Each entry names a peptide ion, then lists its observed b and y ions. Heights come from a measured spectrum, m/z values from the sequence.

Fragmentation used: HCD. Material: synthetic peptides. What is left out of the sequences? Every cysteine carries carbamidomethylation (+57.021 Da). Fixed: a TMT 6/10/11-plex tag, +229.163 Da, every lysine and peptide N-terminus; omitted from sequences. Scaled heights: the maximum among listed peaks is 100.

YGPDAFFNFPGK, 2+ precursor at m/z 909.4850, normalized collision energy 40
376.276;26 [y1] 393.234;37 [b1] 433.297;10 [y2] 450.255;23 [b2] 530.350;100 [y3]
547.308;1 [b3] 662.335;83 [b4] 677.418;25 [y4] 733.372;30 [b5] 791.461;10 [y5]
880.440;23 [b6] 938.530;8 [y6] 1027.509;11 [b7] 1085.598;3 [y7] 1141.552;20 [b8]
1156.635;4 [y8] 1288.620;4 [b9] 1425.736;1 [y11]

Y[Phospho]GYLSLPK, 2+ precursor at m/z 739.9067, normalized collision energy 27
376.276;10 [y1] 473.328;100 [y2] 530.221;5 [b2] 586.413;13 [y3] 673.445;18 [y4]
693.285;11 [b3] 786.529;10 [y5] 806.369;16 [b4] 893.401;8 [b5] 1006.485;22 [b6]

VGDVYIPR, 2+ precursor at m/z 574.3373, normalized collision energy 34
175.119;17 [y1] 272.172;35 [y2] 329.239;21 [b1] 385.256;4 [y3] 386.260;5 [b2]
501.287;94 [b3] 548.319;7 [y4] 600.355;37 [b4] 647.388;100 [y5] 762.414;7 [y6]
763.419;77 [b5] 819.436;31 [y7] 876.503;43 [b6] 973.556;6 [b7]

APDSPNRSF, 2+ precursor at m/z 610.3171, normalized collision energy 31
166.086;3 [y1] 253.118;5 [y2] 301.207;53 [b1] 409.219;1 [y3] 460.217;3 [y8^2]
484.262;26 [b7^2] 513.287;100 [b3] 527.778;10 [b8^2] 600.319;23 [b4] 620.315;5 [y5]
707.347;79 [y6] 811.415;4 [b6] 822.374;1 [y7] 919.427;30 [y8]

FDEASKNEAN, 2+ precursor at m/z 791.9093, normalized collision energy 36
377.239;21 [b1] 492.266;100 [b2] 568.821;18 [b6^2] 621.308;36 [b3] 625.843;28 [b7^2]
690.364;85 [b8^2] 692.345;30 [b4] 725.883;54 [b9^2] 779.377;22 [b5] 891.473;14 [y6]
962.510;23 [y7] 1091.553;36 [y8] 1206.580;27 [y9]

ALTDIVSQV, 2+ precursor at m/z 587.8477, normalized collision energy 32
246.145;11 [y2] 301.207;2 [b1] 333.177;11 [y3] 414.291;5 [b2] 515.339;4 [b3]
630.366;74 [b4] 743.450;100 [b5] 842.518;52 [b6] 929.551;14 [b7]

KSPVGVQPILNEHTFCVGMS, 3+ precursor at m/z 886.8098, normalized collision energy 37
237.090;2 [y2] 294.218;3 [b1^2] 337.734;7 [b2^2] 393.180;1 [y4] 435.794;14 [b4^2]
464.305;37 [b5^2] 513.839;32 [b6^2] 577.869;100 [b7^2] 587.428;7 [b1] 626.395;7 [b8^2]
674.460;7 [b2] 682.937;31 [b9^2] 739.479;18 [b10^2] 796.500;16 [b11^2] 861.022;28 [b12^2]
870.581;5 [b4] 927.603;9 [b5] 929.551;2 [b13^2] 938.386;2 [y8] 1026.671;10 [b6]
1154.730;14 [b7] 1504.692;3 [y13]

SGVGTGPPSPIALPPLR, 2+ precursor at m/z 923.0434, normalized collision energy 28
175.119;18 [y1] 317.202;17 [b1] 374.224;14 [b2] 385.256;8 [y3] 473.292;48 [b3]
482.309;100 [y4] 530.314;17 [b4] 579.356;8 [y11^2] 595.393;14 [y5] 631.361;43 [b5]
666.430;10 [y6] 688.383;50 [b6] 876.567;19 [y8] 969.520;20 [b9] 1060.651;13 [y10]
1157.704;48 [y11] 1179.657;6 [b11] 1214.726;41 [y12] 1250.694;23 [b12] 1315.773;12 [y13]
1363.778;80 [b13] 1372.795;26 [y14] 1528.885;12 [y16]